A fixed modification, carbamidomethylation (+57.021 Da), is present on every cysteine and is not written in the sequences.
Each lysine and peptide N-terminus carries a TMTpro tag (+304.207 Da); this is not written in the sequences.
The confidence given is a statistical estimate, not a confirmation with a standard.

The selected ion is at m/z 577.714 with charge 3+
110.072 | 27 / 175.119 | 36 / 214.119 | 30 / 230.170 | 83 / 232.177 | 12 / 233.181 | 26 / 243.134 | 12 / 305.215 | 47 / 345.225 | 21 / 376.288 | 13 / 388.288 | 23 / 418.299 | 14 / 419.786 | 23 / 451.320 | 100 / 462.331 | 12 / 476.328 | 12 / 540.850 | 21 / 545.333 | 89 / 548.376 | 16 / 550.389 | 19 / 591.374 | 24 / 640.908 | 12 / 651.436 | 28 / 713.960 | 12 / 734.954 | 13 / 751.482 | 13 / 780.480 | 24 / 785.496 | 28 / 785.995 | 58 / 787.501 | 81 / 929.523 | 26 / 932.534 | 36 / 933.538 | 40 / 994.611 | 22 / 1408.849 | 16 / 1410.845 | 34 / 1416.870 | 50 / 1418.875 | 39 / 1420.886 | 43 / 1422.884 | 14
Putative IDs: {"KTIETVK": "confident"}
Modified residues: only the fixed ones
Chemical formula: C60[13C]21H142N12[15N]6O21
Theoretical neutral mass: 1730.1124 Da
Cleavages seen: 6 of 6
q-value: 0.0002
Protein: WD repeat-containing protein 3 (WDR3, Q9UNX4)
Location: 749-755
Taxon: Homo sapiens
Observed mass: 1730.120 Da
Stretches of unproven order: none
Fragment matches:
- cleaved tag, 305.215
- b(2)++, 419.786
- y(1)+, 451.320
- b(3)++, 476.328
- b(4)++, 540.850
- y(2)+, 550.389
- b(5)++, 591.374
- b(6)++, 640.908
- y(3)+, 651.436
- y(4)+, 780.480
- y(6)+, 994.611

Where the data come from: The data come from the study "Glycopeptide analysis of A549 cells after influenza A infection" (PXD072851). Conditions of this sample: organism: Homo sapiens; influenza A virus; strain: A549; material: cells; fraction: F14. Cleavage enzyme: trypsin. For these spectra the fragmentation method was HCD.